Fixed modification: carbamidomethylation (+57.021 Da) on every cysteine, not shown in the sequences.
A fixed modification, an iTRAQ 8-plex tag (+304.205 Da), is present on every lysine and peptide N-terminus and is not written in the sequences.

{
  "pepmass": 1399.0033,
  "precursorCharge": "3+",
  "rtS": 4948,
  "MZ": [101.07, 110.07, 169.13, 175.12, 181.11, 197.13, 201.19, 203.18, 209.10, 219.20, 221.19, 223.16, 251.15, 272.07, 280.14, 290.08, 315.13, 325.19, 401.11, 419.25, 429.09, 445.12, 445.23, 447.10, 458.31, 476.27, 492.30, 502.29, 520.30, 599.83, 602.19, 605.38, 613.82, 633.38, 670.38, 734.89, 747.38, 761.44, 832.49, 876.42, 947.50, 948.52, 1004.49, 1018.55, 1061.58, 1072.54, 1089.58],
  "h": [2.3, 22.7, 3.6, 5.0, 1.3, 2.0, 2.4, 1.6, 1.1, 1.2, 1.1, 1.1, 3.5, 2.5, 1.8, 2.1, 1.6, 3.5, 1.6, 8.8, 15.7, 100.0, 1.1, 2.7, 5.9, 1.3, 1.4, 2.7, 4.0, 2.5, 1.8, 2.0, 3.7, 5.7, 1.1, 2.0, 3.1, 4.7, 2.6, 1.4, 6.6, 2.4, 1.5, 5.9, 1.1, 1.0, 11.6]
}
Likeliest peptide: NTLQADAAHLESGQPVQCESDVIM(+15.99)YIQECEGLIR
Chance of being right: 90%
Modifications: oxidation on M24
Error: -2.2 ppm
Share of listed intensity explained: 43%
Protein match: Microtubule-actin cross-linking factor 1 (Macf1, D3ZHV2)
Position in protein: 452-485
Precursor neutral mass: 4193.988 Da
Order taken from the database: S12-I26, C29-E30, G31-I33
Matched peaks:
| m/z | ion |
|---|---|
| 101.07 | immonium Q |
| 110.07 | immonium H |
| 175.12 | y1 |
| 280.14 | int. AAH |
| 315.13 | int. QAD |
| 325.19 | int. QPV |
| 419.25 | b1 |
| 458.31 | y4 |
| 492.30 | a2 |
| 502.29 | b2-H2O |
| 520.30 | b2 |
| 605.38 | a3 |
| 613.82 | b9^2 |
| 633.38 | b3 |
| 670.38 | b10^2 |
| 734.89 | b11^2 |
| 747.38 | y6 |
| 761.44 | b4 |
| 832.49 | b5 |
| 876.42 | y7 |
| 947.50 | b6 |
| 1004.49 | y8 |
| 1018.55 | b7 |
| 1061.58 | a8 |
| 1072.54 | b8-NH3 |
| 1089.58 | b8 |

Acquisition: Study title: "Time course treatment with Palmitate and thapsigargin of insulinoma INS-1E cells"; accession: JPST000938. Origin (species): Rattus rattus. Sample details: material: INS-1E insulinoma cells; strain: INS-1E. Protein cleavage by trypsin. Precursors were fragmented using HCD; instrument: LTQ Orbitrap Velos.